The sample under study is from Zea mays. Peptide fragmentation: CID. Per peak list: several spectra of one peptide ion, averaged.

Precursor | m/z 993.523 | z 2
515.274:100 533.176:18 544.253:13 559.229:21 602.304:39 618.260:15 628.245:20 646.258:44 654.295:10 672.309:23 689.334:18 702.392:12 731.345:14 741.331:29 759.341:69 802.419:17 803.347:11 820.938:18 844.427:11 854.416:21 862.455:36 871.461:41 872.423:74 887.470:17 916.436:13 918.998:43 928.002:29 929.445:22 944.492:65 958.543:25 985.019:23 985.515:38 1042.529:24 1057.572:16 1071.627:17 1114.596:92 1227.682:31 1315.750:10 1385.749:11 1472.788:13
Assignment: SQDSDLLIGLGNAEDVVLK (prob. 0.90)
PTMs: none
Chemical formula: C85H144N22O32
Monoisotopic mass: 1985.0317 Da
Intensity explained: 51%
Order taken from the database: S1-D5, N12-A13, E14-K19
Peaks accounted for: 702.39 is y6+, 887.47 is y8+, 944.49 is y9+, 1057.57 is y10+, 1114.60 is y11+, 1227.68 is y12+, 533.18 is b5+, 646.26 is b6+, 759.34 is b7+, 872.42 is b8+, 929.45 is b9+, 1042.53 is b10+, 628.25 is b6-H2O+, 741.33 is b7-H2O+, 854.42 is b8-H2O+, 618.26 is a6+, 731.35 is a7+, 844.43 is a8+